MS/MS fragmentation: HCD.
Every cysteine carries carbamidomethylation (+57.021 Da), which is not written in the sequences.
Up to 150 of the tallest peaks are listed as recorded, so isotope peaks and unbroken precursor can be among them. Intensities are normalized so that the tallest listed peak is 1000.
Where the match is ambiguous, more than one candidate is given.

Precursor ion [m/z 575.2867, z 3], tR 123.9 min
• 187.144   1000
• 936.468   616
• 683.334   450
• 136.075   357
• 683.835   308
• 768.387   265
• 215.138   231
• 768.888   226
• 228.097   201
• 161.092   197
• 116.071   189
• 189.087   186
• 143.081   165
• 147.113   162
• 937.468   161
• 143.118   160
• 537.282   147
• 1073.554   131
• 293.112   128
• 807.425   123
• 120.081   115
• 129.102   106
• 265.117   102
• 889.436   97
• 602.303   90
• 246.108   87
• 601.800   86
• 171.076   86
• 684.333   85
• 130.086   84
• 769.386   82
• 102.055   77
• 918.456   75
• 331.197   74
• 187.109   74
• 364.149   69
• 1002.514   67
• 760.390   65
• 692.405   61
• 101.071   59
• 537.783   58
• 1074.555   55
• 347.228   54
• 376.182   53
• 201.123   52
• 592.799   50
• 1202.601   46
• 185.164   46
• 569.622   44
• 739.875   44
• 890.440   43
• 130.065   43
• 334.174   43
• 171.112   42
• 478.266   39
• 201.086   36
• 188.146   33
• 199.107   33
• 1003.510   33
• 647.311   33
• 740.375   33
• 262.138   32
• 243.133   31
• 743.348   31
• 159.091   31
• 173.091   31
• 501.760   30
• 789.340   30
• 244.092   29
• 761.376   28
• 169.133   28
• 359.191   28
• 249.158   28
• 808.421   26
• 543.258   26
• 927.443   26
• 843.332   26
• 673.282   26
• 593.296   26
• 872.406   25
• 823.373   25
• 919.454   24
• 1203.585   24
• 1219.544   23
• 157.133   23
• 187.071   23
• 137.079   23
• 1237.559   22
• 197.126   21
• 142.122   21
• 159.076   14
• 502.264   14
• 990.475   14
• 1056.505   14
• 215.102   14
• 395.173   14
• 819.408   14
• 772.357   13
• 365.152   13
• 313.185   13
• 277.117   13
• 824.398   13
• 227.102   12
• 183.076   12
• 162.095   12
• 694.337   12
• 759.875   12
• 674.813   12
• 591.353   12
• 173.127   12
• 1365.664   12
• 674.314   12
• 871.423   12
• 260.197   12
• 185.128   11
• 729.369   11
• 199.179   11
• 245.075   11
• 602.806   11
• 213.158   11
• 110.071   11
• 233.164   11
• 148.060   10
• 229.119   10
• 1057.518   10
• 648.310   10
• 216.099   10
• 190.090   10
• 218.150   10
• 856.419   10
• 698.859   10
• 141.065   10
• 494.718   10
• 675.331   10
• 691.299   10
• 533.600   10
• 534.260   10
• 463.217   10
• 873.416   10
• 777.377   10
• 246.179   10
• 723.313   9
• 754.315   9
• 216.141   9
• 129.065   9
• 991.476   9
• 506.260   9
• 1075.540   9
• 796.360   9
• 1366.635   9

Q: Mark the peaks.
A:
m/z 683.33: y11 2+
m/z 136.08: imm. Y
m/z 683.84: y11 2+ M+1
m/z 768.39: y13 2+
m/z 768.89: y13 2+ M+1
m/z 228.10: b3-H2O
m/z 161.09: a2
m/z 189.09: b2
m/z 147.11: y1
m/z 537.28: y9 2+
m/z 1073.55: y9
m/z 129.10: y1-H2O
m/z 889.44: y7
m/z 602.30: y10 2+ M+1
m/z 246.11: b3
m/z 601.80: y10 2+
m/z 171.08: b2-H2O
m/z 684.33: y11 2+ M+2
m/z 130.09: y1-NH3
m/z 769.39: y13 2+ M+2
m/z 102.06: imm. E
m/z 331.20: a4
m/z 364.15: int(YEA)
m/z 1002.51: y8
m/z 760.39: y6
m/z 537.78: y9 2+ M+1
m/z 1074.56: y9 M+1
m/z 376.18: y3
m/z 592.80: y10-H2O 2+
m/z 1202.60: y10
m/z 739.88: y12 2+
m/z 890.44: y7 M+1
m/z 334.17: int(GIY)
m/z 1003.51: y8 M+1
m/z 647.31: y5
m/z 740.38: y12 2+ M+1
m/z 262.14: y2
m/z 501.76: y8 2+
m/z 359.19: b4
m/z 593.30: y10-H2O 2+ M+1
m/z 872.41: y7-NH3
m/z 137.08: imm. Y M+1
m/z 502.26: y8 2+ M+1
m/z 365.15: int(YEA) M+1
m/z 162.10: a2 M+1
m/z 759.88: y13-NH3 2+
m/z 1365.66: y11
m/z 871.42: y7-H2O
m/z 602.81: y10 2+ M+2
m/z 648.31: y5 M+1
m/z 190.09: b2 M+1
m/z 463.22: int(GIYE)
m/z 873.42: y7-NH3 M+1

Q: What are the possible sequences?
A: STGIYEALELRDNDK [99%]

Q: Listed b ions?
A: b2, b3 and b4.

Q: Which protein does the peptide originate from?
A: Alpha-enolase (ENO1, P06733), residues 40 to 54.